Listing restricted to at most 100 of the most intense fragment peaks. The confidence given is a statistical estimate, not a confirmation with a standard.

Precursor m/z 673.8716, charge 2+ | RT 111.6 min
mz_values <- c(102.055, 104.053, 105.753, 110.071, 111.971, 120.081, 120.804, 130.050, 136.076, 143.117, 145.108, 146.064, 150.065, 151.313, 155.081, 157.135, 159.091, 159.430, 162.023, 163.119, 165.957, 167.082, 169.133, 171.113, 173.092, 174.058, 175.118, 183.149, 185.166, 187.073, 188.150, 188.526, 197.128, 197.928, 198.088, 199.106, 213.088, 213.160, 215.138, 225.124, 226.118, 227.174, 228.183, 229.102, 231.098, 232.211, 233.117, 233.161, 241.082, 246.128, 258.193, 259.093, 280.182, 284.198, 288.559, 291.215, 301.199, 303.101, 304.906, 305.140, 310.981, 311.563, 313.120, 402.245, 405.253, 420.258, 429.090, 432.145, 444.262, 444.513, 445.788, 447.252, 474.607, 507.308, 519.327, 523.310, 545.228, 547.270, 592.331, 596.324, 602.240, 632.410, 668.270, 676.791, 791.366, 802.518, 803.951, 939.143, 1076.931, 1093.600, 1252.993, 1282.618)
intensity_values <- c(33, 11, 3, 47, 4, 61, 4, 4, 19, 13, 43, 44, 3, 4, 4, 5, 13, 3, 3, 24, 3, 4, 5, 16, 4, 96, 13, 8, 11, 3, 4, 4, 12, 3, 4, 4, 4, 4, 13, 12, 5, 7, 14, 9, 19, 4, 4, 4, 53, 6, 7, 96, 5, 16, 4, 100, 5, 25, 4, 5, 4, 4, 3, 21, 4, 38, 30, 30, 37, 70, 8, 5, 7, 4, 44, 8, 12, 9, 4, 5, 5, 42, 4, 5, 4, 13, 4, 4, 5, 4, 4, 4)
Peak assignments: {"y1": 291.215, "y2": 420.258, "y3": 519.327, "y4": 632.410, "y6": 802.518, "b1": 174.058, "b2": 303.101, "b3": 432.145, "b4": 545.228, "y2-18": 402.245, "a1": 146.064, "internal IGI": 284.198, "Imm-E": 102.055, "Imm-M": 104.053, "intact tag": 145.108}
Interpretation: [Acetyl]-MEEIGILVEK[iTRAQ4plex] (prob. 99%)
Modified residues: acetylation on the N-terminus and an iTRAQ 4-plex tag on K10 | Chemical formula: C57[13C]3H103N12[15N]O19S | Theoretical neutral mass: 1345.7285 Da | Precursor error: +0.1 ppm | Matched intensity: 40% | Bonds covered: 8 of 9 | Organism: Homo sapiens | Measured neutral mass: 1345.729 Da | Order not fixed by the main ion series: G5-I6

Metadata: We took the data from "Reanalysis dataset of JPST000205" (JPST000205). Species of origin: Homo sapiens. Conditions of this sample: strain: HCT116; material: cells; health: colorectal cancer; itraq mix: metastatic clone (116, 117) vs non-metastatic parent clone (114, 115). Proteins were proteolysed with trypsin. The peptides were measured on LTQ Orbitrap Velos.